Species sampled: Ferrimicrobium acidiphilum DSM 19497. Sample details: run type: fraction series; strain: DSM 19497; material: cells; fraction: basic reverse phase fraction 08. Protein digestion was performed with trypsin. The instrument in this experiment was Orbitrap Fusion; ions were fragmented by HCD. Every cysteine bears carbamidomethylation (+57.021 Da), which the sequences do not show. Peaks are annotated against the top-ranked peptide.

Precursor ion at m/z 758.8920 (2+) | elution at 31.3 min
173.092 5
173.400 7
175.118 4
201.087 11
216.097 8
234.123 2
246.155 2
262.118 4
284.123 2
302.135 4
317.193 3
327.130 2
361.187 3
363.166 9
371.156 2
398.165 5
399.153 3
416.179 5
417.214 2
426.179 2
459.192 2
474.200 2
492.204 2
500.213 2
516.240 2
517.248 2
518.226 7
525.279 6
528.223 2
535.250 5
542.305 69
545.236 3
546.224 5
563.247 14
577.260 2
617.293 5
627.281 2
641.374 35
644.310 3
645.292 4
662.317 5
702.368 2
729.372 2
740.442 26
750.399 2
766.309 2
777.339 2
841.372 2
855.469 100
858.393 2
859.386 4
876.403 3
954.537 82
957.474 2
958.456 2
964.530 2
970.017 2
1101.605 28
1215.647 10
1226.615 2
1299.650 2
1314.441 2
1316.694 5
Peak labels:
ion	m/z
y8	855.469
y9	954.537
y5	542.305
y6	641.374
y10	1101.605
y7	740.442
b5	563.247
b2	201.087
y11	1215.647
internal-TNF	363.166
internal-TN	216.097
y5-NH3	525.279
b5-NH3	546.224
b6	662.317
b4-H2O	398.165
y12	1316.694
b4	416.179
a5	535.250
a2	173.092
b8-NH3	859.386
b6-NH3	645.292
internal-NF	262.118
y1	175.118
b3	302.135
b8	876.403
b5-H2O	545.236
y3	317.193
internal-NFV	361.187
b4-NH3	399.153
b6-H2O	644.310
internal-NF-CO	234.123
b3-H2O	284.123
b8-H2O	858.393
b7	777.339
b9-H2O	957.474
y2	246.155
b9-NH3	958.456
Matches: {"AETNFVDVVPQAAR": "almost certain"}
Mods: none
Elemental formula: C66H105N19O22
Error: +0.9 ppm